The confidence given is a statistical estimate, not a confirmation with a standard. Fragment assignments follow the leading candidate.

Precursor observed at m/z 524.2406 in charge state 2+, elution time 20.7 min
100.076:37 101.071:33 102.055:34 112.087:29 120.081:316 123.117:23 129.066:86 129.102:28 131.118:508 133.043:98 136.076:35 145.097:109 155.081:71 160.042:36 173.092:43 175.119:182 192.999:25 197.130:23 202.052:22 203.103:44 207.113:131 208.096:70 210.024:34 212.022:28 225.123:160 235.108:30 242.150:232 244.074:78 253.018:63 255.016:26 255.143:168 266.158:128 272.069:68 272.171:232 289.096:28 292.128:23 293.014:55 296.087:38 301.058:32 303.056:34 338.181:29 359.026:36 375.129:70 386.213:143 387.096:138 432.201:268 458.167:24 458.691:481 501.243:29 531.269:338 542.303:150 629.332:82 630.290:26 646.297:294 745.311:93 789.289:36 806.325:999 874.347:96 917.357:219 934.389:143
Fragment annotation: y1 = 175.119 | y2 = 272.171 | y3 = 432.201 | y4 = 531.269 | y5 = 646.297 | y6 = 806.325 | y7 = 934.389 | b2 = 242.150 | y2-NH3 = 255.143 | y7-NH3 = 917.357 | y7-H2O²⁺ = 458.691 | b2-NH3 = 225.123 | internal QC[Carbamidomethyl] = 289.096 | internal C[Carbamidomethyl]DV = 375.129 | imm(Q) = 101.071 | imm(R-NH3) = 112.087 | imm(C(cam)) = 133.043
Proposed sequence: IQC[Carbamidomethyl]DVC[Carbamidomethyl]PR, 99%
Modifications: carbamidomethylation on C3 and carbamidomethylation on C6
Chemical formula: C41H70N14O14S2
Monoisotopic mass: 1046.4637 Da
Error: +2.8 ppm
Matched intensity: 56%
Backbone bonds with an ion: 7 of 7
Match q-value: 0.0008
Neutral mass: 1046.467 Da

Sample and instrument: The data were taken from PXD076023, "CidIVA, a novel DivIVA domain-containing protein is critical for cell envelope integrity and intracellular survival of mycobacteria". Recorded for this sample: organism: Mycobacterium smegmatis; material: cell lysate immunoprecipitate; treatment: anti-FLAG pull-down; time: 12 h growth. Proteins were proteolysed with trypsin. Setup: orbitrap, HCD.